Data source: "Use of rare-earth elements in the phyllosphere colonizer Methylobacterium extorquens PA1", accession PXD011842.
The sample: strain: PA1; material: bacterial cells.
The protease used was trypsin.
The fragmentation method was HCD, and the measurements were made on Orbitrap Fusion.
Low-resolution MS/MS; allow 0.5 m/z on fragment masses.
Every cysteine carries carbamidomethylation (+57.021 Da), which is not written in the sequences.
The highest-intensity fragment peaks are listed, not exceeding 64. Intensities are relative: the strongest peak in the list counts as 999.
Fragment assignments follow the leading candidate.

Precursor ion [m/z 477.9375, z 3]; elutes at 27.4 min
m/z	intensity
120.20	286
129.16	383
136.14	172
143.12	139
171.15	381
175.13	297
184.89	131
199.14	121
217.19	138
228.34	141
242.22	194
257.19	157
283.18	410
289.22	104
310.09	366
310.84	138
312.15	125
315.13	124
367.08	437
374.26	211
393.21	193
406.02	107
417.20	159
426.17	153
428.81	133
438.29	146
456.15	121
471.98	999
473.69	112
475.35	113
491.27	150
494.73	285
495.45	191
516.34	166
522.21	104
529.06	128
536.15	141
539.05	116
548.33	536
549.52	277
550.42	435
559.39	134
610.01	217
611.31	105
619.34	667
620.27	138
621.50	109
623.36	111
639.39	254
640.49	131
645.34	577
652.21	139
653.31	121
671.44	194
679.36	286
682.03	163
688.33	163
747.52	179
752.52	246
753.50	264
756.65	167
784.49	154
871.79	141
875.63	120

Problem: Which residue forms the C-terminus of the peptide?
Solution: It is arginine (R).

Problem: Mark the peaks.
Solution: y1 +R 175.13, y3 +AF 393.21, y4 +E 522.21, y5 +P 619.34, y5++ 310.09, y6 +K 747.52, y6++ 374.26, y7 +K 875.63, y7++ 438.29, y8++ +L 494.73, y11++ +SVQ 652.21, b2 +ES 217.19, b2-H2O 199.14, b4-H2O 426.17, prec-H2O+++ 471.98, immonium F 120.20, y5 isotope 620.27

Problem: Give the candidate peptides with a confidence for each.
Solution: ESVQLKKPEAFR (prob. 0.99)

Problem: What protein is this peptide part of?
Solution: Xanthine dehydrogenase family protein molybdopterin-binding subunit (KEC54_26000, A0AAX3WDQ1), residues 210 to 221; the same sequence is also encoded elsewhere (other genes: 2).

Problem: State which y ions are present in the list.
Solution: y1, y3, y4, y5, y6, y7, y8 and y11.

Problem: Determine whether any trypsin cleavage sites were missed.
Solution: Total missed: 1 (after K6).